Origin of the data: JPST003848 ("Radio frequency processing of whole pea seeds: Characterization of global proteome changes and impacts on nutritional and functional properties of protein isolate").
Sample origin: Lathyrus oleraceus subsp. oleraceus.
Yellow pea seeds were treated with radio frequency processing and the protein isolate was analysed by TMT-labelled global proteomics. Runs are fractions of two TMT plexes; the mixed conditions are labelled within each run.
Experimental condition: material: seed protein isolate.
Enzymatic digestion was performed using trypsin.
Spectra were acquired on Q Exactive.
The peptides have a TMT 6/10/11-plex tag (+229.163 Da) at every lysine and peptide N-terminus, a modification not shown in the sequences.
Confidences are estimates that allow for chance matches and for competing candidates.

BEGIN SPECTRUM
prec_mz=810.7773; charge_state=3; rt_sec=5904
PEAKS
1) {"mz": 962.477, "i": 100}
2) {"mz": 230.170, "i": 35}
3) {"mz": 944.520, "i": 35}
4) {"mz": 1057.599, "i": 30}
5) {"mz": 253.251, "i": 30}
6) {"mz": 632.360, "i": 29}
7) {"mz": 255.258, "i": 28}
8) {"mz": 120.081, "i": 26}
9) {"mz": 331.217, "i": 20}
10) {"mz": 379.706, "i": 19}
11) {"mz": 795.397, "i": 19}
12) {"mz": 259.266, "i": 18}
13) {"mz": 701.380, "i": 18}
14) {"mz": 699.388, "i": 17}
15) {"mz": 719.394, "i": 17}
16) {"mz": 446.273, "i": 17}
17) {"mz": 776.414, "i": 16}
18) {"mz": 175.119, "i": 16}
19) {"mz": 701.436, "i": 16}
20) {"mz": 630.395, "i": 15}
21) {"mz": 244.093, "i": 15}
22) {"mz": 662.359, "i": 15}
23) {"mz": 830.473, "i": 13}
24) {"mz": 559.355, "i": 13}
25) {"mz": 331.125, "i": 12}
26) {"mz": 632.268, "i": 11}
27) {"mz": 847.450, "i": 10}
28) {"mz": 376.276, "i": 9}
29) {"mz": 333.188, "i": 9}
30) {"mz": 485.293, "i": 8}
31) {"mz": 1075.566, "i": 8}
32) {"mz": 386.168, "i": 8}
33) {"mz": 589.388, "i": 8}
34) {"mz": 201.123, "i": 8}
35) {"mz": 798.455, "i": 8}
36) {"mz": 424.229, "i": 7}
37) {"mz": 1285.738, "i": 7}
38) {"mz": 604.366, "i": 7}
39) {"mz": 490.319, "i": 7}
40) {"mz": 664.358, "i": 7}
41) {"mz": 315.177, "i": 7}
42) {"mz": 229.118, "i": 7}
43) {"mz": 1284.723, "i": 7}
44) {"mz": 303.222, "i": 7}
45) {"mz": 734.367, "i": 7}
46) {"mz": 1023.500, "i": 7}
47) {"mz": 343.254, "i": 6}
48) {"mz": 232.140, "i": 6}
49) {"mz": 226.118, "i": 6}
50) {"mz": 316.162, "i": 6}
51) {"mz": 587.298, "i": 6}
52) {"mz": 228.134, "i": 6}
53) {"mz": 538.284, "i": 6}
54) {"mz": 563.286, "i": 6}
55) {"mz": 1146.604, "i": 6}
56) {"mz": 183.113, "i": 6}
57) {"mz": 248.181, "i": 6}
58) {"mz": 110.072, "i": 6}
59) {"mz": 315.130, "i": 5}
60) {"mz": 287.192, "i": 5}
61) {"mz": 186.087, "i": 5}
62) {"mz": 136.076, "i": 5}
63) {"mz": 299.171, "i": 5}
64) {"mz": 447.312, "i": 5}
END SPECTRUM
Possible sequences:
* TPGFSGADLANLLNEAAILTGR: very strong, 99%
Modifications: only the fixed ones
Precursor mass error: -0.7 ppm
Intensity explained: 67%
Source protein: ATP-dependent zinc metalloprotease FTSH 2 (KIW84_014159, A0A9D5BMB7)
Protein positions: 450-471
Organism: Pisum sativum
Annotated peaks: 175.12 is y1 | 232.14 is y2 | 333.19 is y3 | 446.27 is y4 | 559.36 is y5 | 630.40 is y6 | 701.44 is y7 | 830.47 is y8 | 944.52 is y9 | 1057.60 is y10 | 1284.72 is y12 | 331.22 is b1 | 485.29 is b3 | 632.36 is b4 | 719.39 is b5 | 776.41 is b6 | 847.45 is b7 | 962.48 is b8 | 1075.57 is b9 | 1146.60 is b10 | 315.18 is y3-H2O | 316.16 is y3-NH3 | 701.38 is b5-H2O | 303.22 is a1 | 604.37 is a4 | 186.09 is int(AN) | 201.12 is int(DL-CO) | 228.13 is int(NL) | 229.12 is int(DL) | 244.09 is int(NE) | 299.17 is int(LAN) | 315.13 is int(NEA) | 331.13 is int(SGAD) | 386.17 is int(NEAA) | 120.08 is imm. F | 230.17 is whole tag